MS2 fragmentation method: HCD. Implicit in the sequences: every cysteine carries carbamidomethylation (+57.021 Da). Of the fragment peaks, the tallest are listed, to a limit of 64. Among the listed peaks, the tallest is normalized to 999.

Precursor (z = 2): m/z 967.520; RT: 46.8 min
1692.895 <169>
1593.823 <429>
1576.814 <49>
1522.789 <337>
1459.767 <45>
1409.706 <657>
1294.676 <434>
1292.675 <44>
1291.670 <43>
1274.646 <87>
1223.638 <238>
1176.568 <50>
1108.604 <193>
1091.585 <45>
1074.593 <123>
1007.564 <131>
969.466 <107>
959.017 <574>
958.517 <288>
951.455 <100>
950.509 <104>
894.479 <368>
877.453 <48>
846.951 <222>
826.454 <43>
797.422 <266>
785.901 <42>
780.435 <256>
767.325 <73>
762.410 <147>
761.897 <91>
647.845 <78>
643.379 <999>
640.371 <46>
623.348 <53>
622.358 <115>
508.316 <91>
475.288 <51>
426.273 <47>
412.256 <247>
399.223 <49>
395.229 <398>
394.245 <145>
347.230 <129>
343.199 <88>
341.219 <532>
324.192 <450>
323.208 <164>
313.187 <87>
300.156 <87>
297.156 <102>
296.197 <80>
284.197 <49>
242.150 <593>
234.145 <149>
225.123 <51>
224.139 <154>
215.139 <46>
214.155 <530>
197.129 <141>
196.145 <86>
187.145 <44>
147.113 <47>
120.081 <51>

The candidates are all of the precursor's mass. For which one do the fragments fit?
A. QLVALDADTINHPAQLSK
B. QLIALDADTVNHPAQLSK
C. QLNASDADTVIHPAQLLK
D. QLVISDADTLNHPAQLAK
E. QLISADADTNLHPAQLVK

A, that is, QLVALDADTINHPAQLSK. Matched b and y ion counts: 25 for A, 13 for B, 5 for C, 8 for D and 5 for E.

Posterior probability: 0.99
Assignments:
y6	643.379
y13	1409.706
b2	242.150
precursor-NH3++	959.017
b3	341.219
a2	214.155
b3-NH3	324.192
y12	1294.676
y15	1593.823
b4-NH3	395.229
y8	894.479
y14	1522.789
precursor-H2O++	958.517
y15++	797.422
y7	780.435
b4	412.256
y11	1223.638
y16++	846.951
y10	1108.604
y16	1692.895
b3-H2O	323.208
b2-H2O	224.139
y2	234.145
b4-H2O	394.245
TI-H2O internal	197.129
y9	1007.564
y3	347.230
b6-H2O	622.358
PAQ internal	297.156
y14++	761.897
b5-NH3	508.316
b12-NH3	1274.646
ALD internal	300.156
AQL internal	313.187
y12++	647.845
b6-NH3	623.348
y4	475.288
b2-NH3	225.123
VALD internal	399.223
LVA internal	284.197
y8-NH3	877.453
y1	147.113
TI internal	215.139
b6	640.371
b14	1459.767
y10-NH3	1091.585
TI-CO internal	187.145
b12 isotope	1292.675
b12	1291.670
b15-NH3++	785.901